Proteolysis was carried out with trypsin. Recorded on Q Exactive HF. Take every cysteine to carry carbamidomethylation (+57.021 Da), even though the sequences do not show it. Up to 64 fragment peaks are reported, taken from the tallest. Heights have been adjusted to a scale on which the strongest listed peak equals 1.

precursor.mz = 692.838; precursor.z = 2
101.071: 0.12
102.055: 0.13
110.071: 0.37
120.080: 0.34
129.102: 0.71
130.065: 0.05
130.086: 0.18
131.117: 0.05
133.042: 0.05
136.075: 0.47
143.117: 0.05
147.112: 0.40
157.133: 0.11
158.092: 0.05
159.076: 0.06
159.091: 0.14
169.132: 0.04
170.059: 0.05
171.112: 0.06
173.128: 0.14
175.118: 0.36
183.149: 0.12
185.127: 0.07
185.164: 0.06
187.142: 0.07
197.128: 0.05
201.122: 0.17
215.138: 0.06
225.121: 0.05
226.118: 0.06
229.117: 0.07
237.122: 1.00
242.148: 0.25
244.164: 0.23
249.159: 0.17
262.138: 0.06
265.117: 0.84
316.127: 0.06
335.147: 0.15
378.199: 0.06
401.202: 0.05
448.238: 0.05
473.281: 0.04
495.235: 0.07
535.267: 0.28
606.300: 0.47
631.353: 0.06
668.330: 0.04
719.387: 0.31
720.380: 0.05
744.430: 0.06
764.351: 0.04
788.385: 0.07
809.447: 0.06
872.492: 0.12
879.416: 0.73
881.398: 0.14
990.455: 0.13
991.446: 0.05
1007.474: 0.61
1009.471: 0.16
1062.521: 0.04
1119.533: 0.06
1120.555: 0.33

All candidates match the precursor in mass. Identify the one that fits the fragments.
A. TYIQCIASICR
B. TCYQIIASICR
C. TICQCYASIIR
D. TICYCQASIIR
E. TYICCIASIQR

The answer is A. Matched b and y ions: 11 for A, 6 for B, 2 for C, 2 for D and 5 for E.

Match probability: 99%
Fragment annotation: y1 = 175.118; y2 = 335.147; y3 = 448.238; y4 = 535.267; y5 = 606.300; y6 = 719.387; y7 = 879.416; y8 = 1007.474; y9 = 1120.555; b2 = 265.117; b3 = 378.199; y1-NH3 = 158.092; y8-NH3 = 990.455; y8-H2O²⁺ = 495.235; a2 = 237.122; int(IA-CO) = 157.133; int(AS) = 159.076; int(SI-CO) = 173.128; int(IA) = 185.127; int(SI) = 201.122; int(IQ) = 242.148; immonium Q = 101.071; immonium C(cam) = 133.042; immonium Y = 136.075